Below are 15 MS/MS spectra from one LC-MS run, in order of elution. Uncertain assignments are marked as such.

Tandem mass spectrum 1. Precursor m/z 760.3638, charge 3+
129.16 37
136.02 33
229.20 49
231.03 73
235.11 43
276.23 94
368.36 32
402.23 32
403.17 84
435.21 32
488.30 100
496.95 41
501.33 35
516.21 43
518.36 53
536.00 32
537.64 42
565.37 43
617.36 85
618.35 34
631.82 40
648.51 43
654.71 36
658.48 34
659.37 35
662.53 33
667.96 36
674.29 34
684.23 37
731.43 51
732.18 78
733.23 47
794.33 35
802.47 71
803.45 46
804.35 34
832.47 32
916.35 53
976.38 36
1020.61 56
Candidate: ATPHNNTIN[Deamidated]GNNNNANTINNR [40%]; alternatively ATPHNNTINGNNN[Deamidated]NANTINNR [15%]; alternatively ATPHNNTINGN[Deamidated]NNNANTINNR [10%]; alternatively ATPHNNTINGNN[Deamidated]NNANTINNR [5%]
Localization is not certain.
What each peak is (first sequence): {"y3": 403.17, "y4": 516.21, "y5": 617.36, "y5 iso1": 618.35, "y12++": 658.48, "y6": 731.43, "y7": 802.47, "y7 iso1": 803.45, "y8": 916.35}

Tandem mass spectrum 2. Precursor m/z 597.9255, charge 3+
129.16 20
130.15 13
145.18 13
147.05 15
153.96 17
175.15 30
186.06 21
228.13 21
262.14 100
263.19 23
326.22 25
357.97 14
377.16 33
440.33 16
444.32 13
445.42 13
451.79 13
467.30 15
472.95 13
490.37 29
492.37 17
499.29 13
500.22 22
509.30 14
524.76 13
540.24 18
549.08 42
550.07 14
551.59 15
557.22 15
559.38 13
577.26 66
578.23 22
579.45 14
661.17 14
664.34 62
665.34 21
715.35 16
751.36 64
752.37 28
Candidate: SGT[Phospho]PDKESSASSSLDSR with an M+1 precursor [45%]; alternatively SGTPDKES[Phospho]SASSSLDSR with an M+1 precursor [25%]; alternatively SGTPDKESS[Phospho]ASSSLDSR with an M+1 precursor [20%]; alternatively S[Phospho]GTPDKESSASSSLDSR with an M+1 precursor [5%]
Localization is not certain.
What each peak is (first sequence): {"b2": 145.18, "y1": 175.15, "b3-H3PO4": 228.13, "y2": 262.14, "b3": 326.22, "y3": 377.16, "y4": 490.37, "y5": 577.26, "y5 iso1": 578.23, "y6": 664.34, "y6 iso1": 665.34, "y7": 751.36, "y7 iso1": 752.37}

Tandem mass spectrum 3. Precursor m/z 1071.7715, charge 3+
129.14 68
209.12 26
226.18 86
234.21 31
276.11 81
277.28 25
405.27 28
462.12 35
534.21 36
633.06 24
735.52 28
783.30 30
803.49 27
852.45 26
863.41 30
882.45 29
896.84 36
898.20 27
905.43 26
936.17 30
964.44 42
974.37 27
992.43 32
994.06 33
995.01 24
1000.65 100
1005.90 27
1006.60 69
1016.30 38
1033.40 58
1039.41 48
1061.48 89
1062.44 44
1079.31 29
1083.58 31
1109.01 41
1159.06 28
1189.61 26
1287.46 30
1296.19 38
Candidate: KPS[Phospho]IGGDKSEEDGEGEDDKS[Phospho]EETVEETR with an M+1 precursor [50%]; alternatively KPSIGGDKS[Phospho]EEDGEGEDDKS[Phospho]EETVEETR with an M+1 precursor [25%]; alternatively KPS[Phospho]IGGDKSEEDGEGEDDKSEET[Phospho]VEETR with an M+1 precursor [10%]
Localization is not certain.
What each peak is (first sequence): {"b2-NH3": 209.12, "b2": 226.18, "y2": 276.11, "y3": 405.27, "y4": 534.21, "y14-H3PO4++": 803.49, "b9-H3PO4 or y14++": 852.45, "y7 or b8": 863.41, "b17-H2O++ or y16-H3PO4++": 896.84, "y8-H2O": 974.37, "y8": 992.43, "y9-H3PO4 or b10-H2O": 1061.48, "b10": 1079.31, "y10-H3PO4": 1189.61, "y10": 1287.46}

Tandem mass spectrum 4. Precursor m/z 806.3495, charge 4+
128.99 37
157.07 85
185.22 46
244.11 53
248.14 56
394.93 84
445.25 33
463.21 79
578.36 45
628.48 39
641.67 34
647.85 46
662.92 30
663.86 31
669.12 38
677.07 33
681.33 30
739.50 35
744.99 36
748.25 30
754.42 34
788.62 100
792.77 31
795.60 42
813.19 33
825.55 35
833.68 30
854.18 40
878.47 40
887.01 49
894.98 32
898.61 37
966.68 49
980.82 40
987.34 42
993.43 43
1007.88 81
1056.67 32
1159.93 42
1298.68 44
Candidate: LADQTPHDDNSENC[Carbamidomethyl]PNRSGGST[Phospho]PLDSQTK with an M+1 precursor [50%]; alternatively LADQTPHDDNSENC[Carbamidomethyl]PNRS[Phospho]GGSTPLDSQTK with an M+1 precursor [15%]; alternatively LADQTPHDDNSENC[Carbamidomethyl]PNRSGGS[Phospho]TPLDSQTK with an M+1 precursor [15%]; alternatively LADQTPHDDNS[Phospho]ENC[Carbamidomethyl]PNRSGGSTPLDSQTK with an M+1 precursor [5%]
Localization is not certain.
What each peak is (first sequence): {"a2": 157.07, "b2": 185.22, "y2": 248.14, "y7++": 394.93, "y4": 463.21, "y5": 578.36, "y18+++": 677.07, "y7": 788.62, "y15++": 813.19, "b8": 878.47, "y24+++": 898.61, "b9": 993.43, "y9": 1056.67, "y23++": 1298.68}

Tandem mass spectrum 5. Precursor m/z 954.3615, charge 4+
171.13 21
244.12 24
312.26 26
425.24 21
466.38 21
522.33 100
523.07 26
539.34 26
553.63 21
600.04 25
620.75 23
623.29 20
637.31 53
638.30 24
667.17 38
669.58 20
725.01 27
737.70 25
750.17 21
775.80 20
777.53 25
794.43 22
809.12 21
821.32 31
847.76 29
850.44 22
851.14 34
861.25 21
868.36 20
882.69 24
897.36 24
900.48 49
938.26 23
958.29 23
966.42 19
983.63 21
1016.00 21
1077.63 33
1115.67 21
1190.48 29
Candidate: S[Phospho]GSTTDDDKGS[Phospho]DKEDVM[Oxidation]GDGSNDDDEDNVDPLHR with an M+1 precursor [10%]; alternatively SGS[Phospho]TTDDDKGS[Phospho]DKEDVM[Oxidation]GDGSNDDDEDNVDPLHR with an M+1 precursor [10%]; alternatively SGS[Phospho]TTDDDKGSDKEDVM[Oxidation]GDGS[Phospho]NDDDEDNVDPLHR with an M+1 precursor [5%]; alternatively S[Phospho]GSTTDDDKGSDKEDVM[Oxidation]GDGS[Phospho]NDDDEDNVDPLHR with an M+1 precursor [5%]
Localization is not certain.
What each peak is (first sequence): {"y2": 312.26, "y3": 425.24, "y4": 522.33, "y5": 637.31, "y5 iso1": 638.30, "y13++": 777.53, "y14++": 821.32, "y7": 850.44}

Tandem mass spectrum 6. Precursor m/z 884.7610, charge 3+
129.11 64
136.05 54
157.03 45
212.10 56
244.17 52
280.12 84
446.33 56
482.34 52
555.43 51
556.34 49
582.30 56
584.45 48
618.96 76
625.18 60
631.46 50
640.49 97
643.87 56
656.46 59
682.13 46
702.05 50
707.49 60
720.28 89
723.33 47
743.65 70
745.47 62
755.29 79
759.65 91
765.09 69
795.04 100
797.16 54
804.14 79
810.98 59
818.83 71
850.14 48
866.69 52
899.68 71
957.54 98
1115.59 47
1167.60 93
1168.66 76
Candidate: KQQPTGDSTPS[Phospho]GTATN[Deamidated]SAVSTPLTPK [55%]; alternatively KQQPTGDST[Phospho]PSGTATNSAVSTPLTPK with an M+1 precursor [5%]
What each peak is (first sequence): {"y1-H2O or b2++": 129.11, "y2": 244.17, "b4": 482.34, "y5": 555.43, "b6": 640.49, "y6": 656.46, "y15++": 723.33, "y7": 743.65, "b7": 755.29, "y11": 1115.59}

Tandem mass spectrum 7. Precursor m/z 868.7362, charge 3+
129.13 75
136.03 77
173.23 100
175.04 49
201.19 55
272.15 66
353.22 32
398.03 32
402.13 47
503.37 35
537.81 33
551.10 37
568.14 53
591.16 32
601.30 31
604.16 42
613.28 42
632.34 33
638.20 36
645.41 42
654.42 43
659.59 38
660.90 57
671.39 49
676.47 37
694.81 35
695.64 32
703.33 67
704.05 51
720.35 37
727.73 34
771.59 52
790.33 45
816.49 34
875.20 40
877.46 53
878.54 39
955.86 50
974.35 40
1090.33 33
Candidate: TVAADQSATAPSS[Phospho]PTM[Oxidation]NSSVTTINR with an M+1 precursor [35%]; alternatively TVAADQSATAPSSPT[Phospho]M[Oxidation]NSSVTTINR with an M+1 precursor [30%]; alternatively TVAADQSATAPS[Phospho]SPTM[Oxidation]NSSVTTINR with an M+1 precursor [15%]; alternatively TVAADQSAT[Phospho]APSSPTM[Oxidation]NSSVTTINR with an M+1 precursor [5%]
Localization is not certain.
What each peak is (first sequence): {"y1": 175.04, "b2": 201.19, "b3": 272.15, "y3": 402.13, "y4": 503.37, "b12++": 551.10, "y5": 604.16, "y6": 703.33, "y7": 790.33, "y8": 877.46}

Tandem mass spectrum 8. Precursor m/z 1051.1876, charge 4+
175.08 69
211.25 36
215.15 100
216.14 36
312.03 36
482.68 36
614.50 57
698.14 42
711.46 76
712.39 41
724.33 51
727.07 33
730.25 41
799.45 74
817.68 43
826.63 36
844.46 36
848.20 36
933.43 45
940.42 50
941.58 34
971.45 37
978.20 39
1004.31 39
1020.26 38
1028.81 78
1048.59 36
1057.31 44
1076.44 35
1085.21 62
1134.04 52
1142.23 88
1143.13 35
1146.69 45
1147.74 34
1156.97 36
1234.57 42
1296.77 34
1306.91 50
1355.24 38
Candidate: ELSANDGC[Carbamidomethyl]LNTDSDTNININDDDHYS[Phospho]GDDNDGHLTKR with an M+1 precursor [35%]; alternatively ELSANDGC[Carbamidomethyl]LNTDSDTNININ[Deamidated]DDDHYS[Phospho]GDDNDGHLTKR [20%]; alternatively ELSAN[Deamidated]DGC[Carbamidomethyl]LNTDSDTNININDDDHYS[Phospho]GDDNDGHLTKR [10%]; alternatively ELSANDGC[Carbamidomethyl]LNTDSDTNIN[Deamidated]INDDDHYS[Phospho]GDDNDGHLTKR [10%]
Either deamidation, or the instrument picked a heavier isotope.
What each peak is (first sequence): {"y1": 175.08, "a2": 215.15, "y11++": 614.50, "y6": 711.46, "y6 iso1": 712.39, "y7": 826.63, "y8": 940.42, "y8 iso1": 941.58, "y25+++ or y17-H3PO4++": 971.45, "y19++": 1134.04, "y23++": 1355.24}

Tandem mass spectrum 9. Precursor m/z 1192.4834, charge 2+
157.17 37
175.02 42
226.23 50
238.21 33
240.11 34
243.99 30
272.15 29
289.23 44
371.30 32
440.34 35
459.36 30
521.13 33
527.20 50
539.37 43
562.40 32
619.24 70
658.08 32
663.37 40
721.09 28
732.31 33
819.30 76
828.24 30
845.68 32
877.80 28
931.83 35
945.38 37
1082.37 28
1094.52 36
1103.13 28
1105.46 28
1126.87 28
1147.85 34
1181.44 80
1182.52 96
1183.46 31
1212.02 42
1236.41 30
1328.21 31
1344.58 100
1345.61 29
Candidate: GAGGGSS[Phospho]AGNGSVYSC[Carbamidomethyl]DSLC[Carbamidomethyl]AVNR with an M+1 precursor [30%]; alternatively GAGGGS[Phospho]SAGN[Deamidated]GSVYSC[Carbamidomethyl]DSLC[Carbamidomethyl]AVNR [25%]; alternatively GAGGGS[Phospho]SAGNGSVYSC[Carbamidomethyl]DSLC[Carbamidomethyl]AVNR with an M+1 precursor [20%]; alternatively GAGGGSSAGNGS[Phospho]VYSC[Carbamidomethyl]DSLC[Carbamidomethyl]AVNR with an M+1 precursor [10%]
What each peak is (first sequence): {"y1-H2O": 157.17, "y1": 175.02, "a5 or y2-NH3": 272.15, "y2": 289.23, "y4": 459.36, "b8-H3PO4": 527.20, "y5": 619.24, "y6": 732.31, "y7": 819.30, "y9": 1094.52, "y10": 1181.44, "y11": 1344.58, "y11 iso1": 1345.61}

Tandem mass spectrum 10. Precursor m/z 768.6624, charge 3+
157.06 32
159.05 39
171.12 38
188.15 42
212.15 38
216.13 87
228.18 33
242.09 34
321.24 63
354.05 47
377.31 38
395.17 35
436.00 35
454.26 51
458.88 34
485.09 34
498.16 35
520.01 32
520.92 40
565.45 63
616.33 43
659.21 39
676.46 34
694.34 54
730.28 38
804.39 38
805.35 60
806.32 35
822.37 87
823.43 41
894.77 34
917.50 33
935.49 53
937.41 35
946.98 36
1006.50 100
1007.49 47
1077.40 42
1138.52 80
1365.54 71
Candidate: NTSS[Phospho]PPIS[Phospho]PNAAAIQEEDSSK with an M+1 precursor [70%]; alternatively NTS[Phospho]S[Phospho]PPISPNAAAIQEEDSSK with an M+1 precursor [15%]; alternatively NTS[Phospho]SPPIS[Phospho]PNAAAIQEEDSSK with an M+1 precursor [10%]
Localization is not certain.
What each peak is (first sequence): {"a2": 188.15, "b2": 216.13, "y3": 321.24, "y6": 694.34, "b15++": 805.35, "y7": 822.37, "y7 iso1": 823.43, "y17++": 917.50, "y8": 935.49, "y9": 1006.50, "y9 iso1": 1007.49, "y10": 1077.40}

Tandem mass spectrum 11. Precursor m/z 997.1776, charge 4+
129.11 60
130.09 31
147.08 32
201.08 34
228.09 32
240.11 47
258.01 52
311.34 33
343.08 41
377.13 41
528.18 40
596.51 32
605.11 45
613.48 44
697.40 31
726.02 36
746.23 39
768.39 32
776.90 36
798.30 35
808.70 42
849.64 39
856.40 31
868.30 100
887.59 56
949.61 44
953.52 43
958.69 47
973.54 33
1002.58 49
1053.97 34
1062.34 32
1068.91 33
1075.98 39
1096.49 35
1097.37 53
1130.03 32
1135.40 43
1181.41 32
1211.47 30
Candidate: unassigned

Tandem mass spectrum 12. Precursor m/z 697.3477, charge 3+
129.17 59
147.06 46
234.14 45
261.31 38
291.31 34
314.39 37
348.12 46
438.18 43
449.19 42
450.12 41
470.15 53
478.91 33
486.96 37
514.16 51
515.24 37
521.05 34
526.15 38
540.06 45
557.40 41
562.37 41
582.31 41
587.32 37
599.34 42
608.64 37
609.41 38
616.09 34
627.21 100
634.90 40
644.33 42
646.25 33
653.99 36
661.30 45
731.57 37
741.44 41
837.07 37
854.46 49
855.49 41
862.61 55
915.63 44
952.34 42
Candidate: RNSSS[Phospho]LLNFQNSVLTSNK with an M+1 precursor [50%]; alternatively RNSS[Phospho]SLLNFQNSVLTSNK with an M+1 precursor [25%]; alternatively RNS[Phospho]SSLLNFQNSVLTSNK with an M+1 precursor [20%]
Localization is not certain.
What each peak is (first sequence): {"a1": 129.17, "y1": 147.06, "y3": 348.12, "y4": 449.19, "b5-H3PO4": 514.16, "y5": 562.37, "y6": 661.30, "b8": 952.34}

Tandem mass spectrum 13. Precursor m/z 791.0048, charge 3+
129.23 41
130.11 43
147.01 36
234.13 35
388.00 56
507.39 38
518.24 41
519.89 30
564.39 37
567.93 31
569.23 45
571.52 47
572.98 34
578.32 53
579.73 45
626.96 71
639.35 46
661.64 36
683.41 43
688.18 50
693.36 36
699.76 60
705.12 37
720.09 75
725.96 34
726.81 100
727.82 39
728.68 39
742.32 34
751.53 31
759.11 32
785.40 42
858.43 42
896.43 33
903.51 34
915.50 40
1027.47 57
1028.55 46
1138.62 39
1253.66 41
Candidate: EM[Oxidation]EY[Phospho]ALSPTPQGNDYQQFR with an M+1 precursor [50%]; alternatively EM[Oxidation]EYALS[Phospho]PTPQGNDYQQFR with an M+1 precursor [30%]
Localization is not certain.
What each peak is (first sequence): {"y4": 578.32, "y10++": 626.96, "b5": 720.09, "y12++": 725.96, "y8": 1027.47, "y8 iso1": 1028.55}

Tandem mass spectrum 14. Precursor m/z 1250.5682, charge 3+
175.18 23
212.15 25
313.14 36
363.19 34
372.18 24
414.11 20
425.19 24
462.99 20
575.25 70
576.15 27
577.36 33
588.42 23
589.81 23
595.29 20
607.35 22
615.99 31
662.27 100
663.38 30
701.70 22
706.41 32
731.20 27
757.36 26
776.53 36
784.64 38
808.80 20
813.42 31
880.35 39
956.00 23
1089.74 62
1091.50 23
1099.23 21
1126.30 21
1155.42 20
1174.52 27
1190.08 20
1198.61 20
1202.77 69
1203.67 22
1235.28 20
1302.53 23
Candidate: NRTPFDGTSIISEGNESLQSTNSNES[Phospho]QISPDSTR with an M+1 precursor [40%]; alternatively NRTPFDGTSIISEGNESLQSTNS[Phospho]NESQISPDSTR with an M+1 precursor [10%]; alternatively NRTPFDGTSIISEGNESLQSTNSNESQIS[Phospho]PDSTR with an M+1 precursor [10%]; alternatively NRTPFDGTSIISEGNESLQS[Phospho]TNSNESQISPDSTR with an M+1 precursor [10%]
Localization is not certain.
What each peak is (first sequence): {"y1": 175.18, "y3": 363.19, "b3": 372.18, "y5": 575.25, "y5 iso1": 576.15, "y6": 662.27, "y6 iso1": 663.38, "b6": 731.20, "y7-H2O": 757.36, "y14++": 808.80, "b10": 1089.74, "b11": 1202.77, "b11 iso1": 1203.67, "y12-H3PO4": 1302.53}

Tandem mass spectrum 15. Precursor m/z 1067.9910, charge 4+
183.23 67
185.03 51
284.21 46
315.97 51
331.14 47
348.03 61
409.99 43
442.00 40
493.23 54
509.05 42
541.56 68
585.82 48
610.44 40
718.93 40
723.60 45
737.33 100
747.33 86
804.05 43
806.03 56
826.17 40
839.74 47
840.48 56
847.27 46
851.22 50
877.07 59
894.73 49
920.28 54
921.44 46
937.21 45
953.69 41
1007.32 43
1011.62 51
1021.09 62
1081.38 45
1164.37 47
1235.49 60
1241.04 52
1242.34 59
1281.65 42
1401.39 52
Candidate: DNTGNLSHIPGEWEAT[Phospho]PATASTDVLSNETTEVIEDGSTTK with an M+1 precursor [20%]; alternatively DNTGNLSHIPGEWEATPATAS[Phospho]TDVLSNETTEVIEDGSTTK with an M+1 precursor [5%]
Localization is not certain.
What each peak is (first sequence): {"b3": 331.14, "y5": 493.23, "y7": 737.33, "y15++": 806.03, "b18-H3PO4++": 937.21, "b12": 1235.49}

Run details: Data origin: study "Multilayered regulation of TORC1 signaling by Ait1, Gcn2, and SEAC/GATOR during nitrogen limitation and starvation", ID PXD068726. Species: Saccharomyces cerevisiae. The study examines how the TORC1 regulators Ait1, Gcn2 and SEAC/GATOR tune TORC1 signalling in budding yeast as cells shift from glutamine to proline medium and then to complete nitrogen starvation. Phosphoproteomics, with total protein measured from the enrichment flow-through, is compared across mutant strains and nitrogen conditions. Digestion protease: trypsin. Instrument: Orbitrap Fusion Lumos. Expect fragment mass errors of up to 0.5 m/z.